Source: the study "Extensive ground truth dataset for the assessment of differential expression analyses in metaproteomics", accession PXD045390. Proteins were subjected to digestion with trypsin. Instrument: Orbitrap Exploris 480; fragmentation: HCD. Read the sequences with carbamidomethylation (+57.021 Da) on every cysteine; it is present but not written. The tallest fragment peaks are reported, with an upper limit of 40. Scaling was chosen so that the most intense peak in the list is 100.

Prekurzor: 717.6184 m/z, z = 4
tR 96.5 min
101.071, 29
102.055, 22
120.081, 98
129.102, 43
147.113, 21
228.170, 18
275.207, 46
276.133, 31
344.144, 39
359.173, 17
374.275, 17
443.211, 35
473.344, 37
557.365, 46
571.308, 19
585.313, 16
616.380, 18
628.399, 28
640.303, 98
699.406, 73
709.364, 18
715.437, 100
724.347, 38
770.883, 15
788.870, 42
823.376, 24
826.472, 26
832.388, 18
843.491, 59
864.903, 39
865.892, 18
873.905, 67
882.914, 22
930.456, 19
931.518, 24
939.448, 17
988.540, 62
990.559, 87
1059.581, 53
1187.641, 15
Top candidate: SRNEIEAHIDNPAESTIFQSAPTVLK
Assignment confidence: strong, 90%
Modifications: none
Formula: C124H199N35O43
Calculated monoisotopic mass: 2866.4461 Da
Precursor error: -0.6 ppm
Explained intensity: 63%
Bond coverage: 11 of 25
Observed mass: 2866.444 Da
Residues the ladder does not order: S1-N11, P12-A13, P22-L25
Identified fragments: 715.437 is y7, 640.303 is b11^2, 120.081 is imm F, 990.559 is y9, 873.905 is b16-H2O^2, 843.491 is y8, 557.365 is y5, 129.102 is y1-H2O, 788.870 is b14^2, 724.347 is b13^2, 443.211 is int. EIEA, 276.133 is int. FQ, 101.071 is imm Q, 628.399 is y6, 826.472 is y8-NH3, 823.376 is b15-H2O^2, 102.055 is imm E, 882.914 is b16^2, 147.113 is y1, 832.388 is b15^2, 939.448 is b17^2